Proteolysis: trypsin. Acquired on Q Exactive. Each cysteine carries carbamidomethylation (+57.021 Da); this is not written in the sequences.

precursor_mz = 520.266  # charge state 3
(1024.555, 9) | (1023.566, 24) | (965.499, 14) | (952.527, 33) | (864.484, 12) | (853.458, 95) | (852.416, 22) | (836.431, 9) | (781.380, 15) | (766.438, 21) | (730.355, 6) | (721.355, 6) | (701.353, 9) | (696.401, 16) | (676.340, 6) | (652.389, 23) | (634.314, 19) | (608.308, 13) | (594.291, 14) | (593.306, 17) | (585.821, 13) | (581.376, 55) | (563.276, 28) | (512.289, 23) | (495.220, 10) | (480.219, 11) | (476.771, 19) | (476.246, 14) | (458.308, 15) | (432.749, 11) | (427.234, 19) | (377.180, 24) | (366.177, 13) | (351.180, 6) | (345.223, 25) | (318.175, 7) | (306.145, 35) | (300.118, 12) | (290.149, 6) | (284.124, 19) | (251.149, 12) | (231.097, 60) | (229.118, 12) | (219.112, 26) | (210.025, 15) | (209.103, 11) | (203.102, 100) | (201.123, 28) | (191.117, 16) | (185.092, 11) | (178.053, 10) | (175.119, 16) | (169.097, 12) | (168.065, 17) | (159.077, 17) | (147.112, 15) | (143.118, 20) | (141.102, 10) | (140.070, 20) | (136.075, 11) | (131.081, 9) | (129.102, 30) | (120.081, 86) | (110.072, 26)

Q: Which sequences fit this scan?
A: TESAFAVSNGHIGLR (high)

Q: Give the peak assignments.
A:
- a2, 203.10
- y8, 853.46
- Imm-F, 120.08
- b2, 231.10
- internal SAF, 306.15
- y9, 952.53
- internal AF, 219.11
- Imm-H, 110.07
- y3, 345.22
- internal SAFA, 377.18
- y10, 1023.57
- y10^2+, 512.29
- y6, 652.39
- y7, 766.44
- y8^2+, 427.23
- y9^2+, 476.77
- internal SA, 159.08
- internal AF-28, 191.12
- y1, 175.12
- y4, 458.31
- y11^2+, 585.82
- b3-18, 300.12
- internal HI, 251.15
- y8-17, 836.43
- internal SA-28, 131.08
- internal AFA, 290.15
Probable co-eluting peptide: VEDLHLAFASGTGNK [z=3] - y1 147.11, b2 229.12, y3 318.18, y5 476.25, y6 563.28, y7 634.31, y8 781.38, y9 852.42, y10 965.50